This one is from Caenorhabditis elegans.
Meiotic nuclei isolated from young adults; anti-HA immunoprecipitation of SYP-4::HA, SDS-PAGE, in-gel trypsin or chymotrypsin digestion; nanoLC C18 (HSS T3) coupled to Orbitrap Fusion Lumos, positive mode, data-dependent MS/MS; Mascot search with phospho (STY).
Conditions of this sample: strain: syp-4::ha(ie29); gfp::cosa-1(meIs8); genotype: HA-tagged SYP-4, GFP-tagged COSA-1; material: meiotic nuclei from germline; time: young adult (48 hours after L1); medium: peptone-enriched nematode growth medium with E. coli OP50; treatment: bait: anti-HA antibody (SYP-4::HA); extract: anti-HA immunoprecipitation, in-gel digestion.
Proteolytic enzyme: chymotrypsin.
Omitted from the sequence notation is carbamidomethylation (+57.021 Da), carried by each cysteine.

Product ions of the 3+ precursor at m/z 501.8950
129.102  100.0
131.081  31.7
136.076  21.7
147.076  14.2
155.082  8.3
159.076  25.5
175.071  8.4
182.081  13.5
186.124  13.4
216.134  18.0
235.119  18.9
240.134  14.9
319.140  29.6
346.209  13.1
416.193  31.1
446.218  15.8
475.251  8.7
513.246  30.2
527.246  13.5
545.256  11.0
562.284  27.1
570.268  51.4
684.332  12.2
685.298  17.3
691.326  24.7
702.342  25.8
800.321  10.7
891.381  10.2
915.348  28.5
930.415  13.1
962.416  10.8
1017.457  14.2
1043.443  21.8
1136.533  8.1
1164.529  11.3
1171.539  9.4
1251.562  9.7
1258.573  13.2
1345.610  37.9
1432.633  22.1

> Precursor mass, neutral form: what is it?
In daltons, 1502.663, from (m/z − 1.00728) × 3.

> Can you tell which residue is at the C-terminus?
Tyrosine, written Y.

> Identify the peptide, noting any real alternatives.
ASSSKKDDDGPPHY - almost certain

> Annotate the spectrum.
a2 131.081, Imm-Y 136.076, int. SS-CO 147.076, int. GP 155.082, b2 159.076, int. SS 175.071, y1 182.081, int. SK 216.134, int. PH 235.119, y2 319.140, y3 416.193, y4 513.246, y5 570.268, y6 685.298, y7 800.321, y8 915.348, y9 1043.443, y10 1171.539, y11 1258.573, y12 1345.610, y13 1432.633

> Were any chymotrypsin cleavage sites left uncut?
No site was missed.

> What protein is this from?
Non-structural maintenance of chromosomes element 4 (nse-4, Q9XTV3), residues 205 to 218.

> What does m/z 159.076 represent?
m/z 159.076 is b2: the first 2 residues (AS), charge 1+.

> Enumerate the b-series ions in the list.
b2.